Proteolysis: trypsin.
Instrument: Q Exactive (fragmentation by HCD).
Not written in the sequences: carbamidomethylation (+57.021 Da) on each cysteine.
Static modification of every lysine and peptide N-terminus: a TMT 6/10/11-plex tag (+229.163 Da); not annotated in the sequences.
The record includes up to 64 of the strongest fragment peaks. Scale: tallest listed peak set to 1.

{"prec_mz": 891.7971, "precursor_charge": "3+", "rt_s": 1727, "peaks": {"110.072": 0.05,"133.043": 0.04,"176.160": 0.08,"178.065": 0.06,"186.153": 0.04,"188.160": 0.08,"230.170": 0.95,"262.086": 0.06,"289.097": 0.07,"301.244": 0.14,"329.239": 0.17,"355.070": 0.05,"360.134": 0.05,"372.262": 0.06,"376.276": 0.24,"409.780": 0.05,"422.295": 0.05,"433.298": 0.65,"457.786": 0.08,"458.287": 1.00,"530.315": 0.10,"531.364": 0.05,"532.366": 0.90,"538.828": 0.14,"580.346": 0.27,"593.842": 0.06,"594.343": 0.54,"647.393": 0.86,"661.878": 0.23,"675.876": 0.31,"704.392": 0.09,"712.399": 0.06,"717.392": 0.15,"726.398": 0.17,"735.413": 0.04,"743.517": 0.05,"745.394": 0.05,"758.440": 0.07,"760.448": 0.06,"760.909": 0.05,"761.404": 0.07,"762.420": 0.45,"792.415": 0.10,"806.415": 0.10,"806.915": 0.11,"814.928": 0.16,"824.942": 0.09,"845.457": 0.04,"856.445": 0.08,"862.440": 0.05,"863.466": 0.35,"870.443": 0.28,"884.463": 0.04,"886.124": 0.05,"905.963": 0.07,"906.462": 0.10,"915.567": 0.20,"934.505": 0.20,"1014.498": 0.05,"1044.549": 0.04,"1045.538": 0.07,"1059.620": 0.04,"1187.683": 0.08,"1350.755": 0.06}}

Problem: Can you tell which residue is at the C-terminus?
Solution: The residue is lysine (K).

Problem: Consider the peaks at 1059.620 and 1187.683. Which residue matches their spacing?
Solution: The spacing of 128.063 matches glutamine (Q), whose residue mass is 128.059.

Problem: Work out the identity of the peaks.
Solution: C(cam) immonium = 133.043, tag ion = 230.170, internal TC = 262.086, internal CQ = 289.097, a_1 = 301.244, b_1 = 329.239, internal CQA = 360.134, b_3^2 = 372.262, y_1 = 376.276, y_2 = 433.298, b_5^2 = 458.287, b_7^2 = 530.315, y_3 = 532.366, b_8^2 = 594.343, y_4 = 647.393, b_9^2 = 675.876, b_10-H2O^2 = 717.392, b_10^2 = 726.398, b_3 = 743.517, y_5-NH3 = 745.394, y_5 = 762.420, b_11^2 = 806.415, b_11^2 isotope = 806.915, y_6-H2O = 845.457, y_6 = 863.466, b_12^2 = 870.443, p-NH3^3 = 886.124, b_13^2 = 905.963, b_13^2 isotope = 906.462, b_5 = 915.567, y_7 = 934.505, y_8-H2O = 1044.549, y_8-NH3 = 1045.538, b_7 = 1059.620, b_8 = 1187.683

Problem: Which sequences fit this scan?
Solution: VGKGDSGQYTCQATN[+0.9840]DVGK (very high, 99%)

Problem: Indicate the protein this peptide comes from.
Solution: Titin (Ttn, A2ASS6), residues 7221 to 7239.

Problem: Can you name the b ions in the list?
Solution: b1, b3, b5, b7, b8, b9, b10, b11, b12 and b13.

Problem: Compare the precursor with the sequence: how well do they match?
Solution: Computed m/z 891.7968, giving +0.4 ppm error.

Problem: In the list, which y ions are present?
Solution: y1, y2, y3, y4, y5, y6 and y7.